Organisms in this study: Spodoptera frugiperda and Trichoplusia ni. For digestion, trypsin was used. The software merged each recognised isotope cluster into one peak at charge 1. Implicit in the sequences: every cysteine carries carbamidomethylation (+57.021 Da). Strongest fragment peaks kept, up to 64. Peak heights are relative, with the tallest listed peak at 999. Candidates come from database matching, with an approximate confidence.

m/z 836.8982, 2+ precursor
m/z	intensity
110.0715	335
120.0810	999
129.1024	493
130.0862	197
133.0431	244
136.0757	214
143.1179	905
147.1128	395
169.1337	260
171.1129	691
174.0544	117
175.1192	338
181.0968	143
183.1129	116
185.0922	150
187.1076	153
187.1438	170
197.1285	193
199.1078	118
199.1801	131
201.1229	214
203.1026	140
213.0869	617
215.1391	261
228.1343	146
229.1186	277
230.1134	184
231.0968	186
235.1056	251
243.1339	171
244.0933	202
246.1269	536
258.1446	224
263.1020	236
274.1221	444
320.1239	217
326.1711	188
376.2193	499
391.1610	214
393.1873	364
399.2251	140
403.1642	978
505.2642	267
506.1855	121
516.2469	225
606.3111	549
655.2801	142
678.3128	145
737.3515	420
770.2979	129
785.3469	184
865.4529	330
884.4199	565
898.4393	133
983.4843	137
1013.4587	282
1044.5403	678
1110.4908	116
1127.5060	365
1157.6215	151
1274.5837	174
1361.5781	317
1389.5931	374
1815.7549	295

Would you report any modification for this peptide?
No, none.

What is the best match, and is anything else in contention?
1) GLIDFNEFMTETQK (0.99)

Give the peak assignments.
ion	m/z
Imm-F	120.0810
y_1-H2O	129.1024
y_1-NH3	130.0862
a_2	143.1179
y_1	147.1128
b_2	171.1129
y_2-NH3	258.1446
y_3	376.2193
FNE internal	391.1610
b_4	399.2251
y_4	505.2642
DFNE internal	506.1855
y_5	606.3111
y_6	737.3515
y_7	884.4199
y_8	1013.4587
y_9-NH3	1110.4908
y_9	1127.5060
y_10	1274.5837
y_11	1389.5931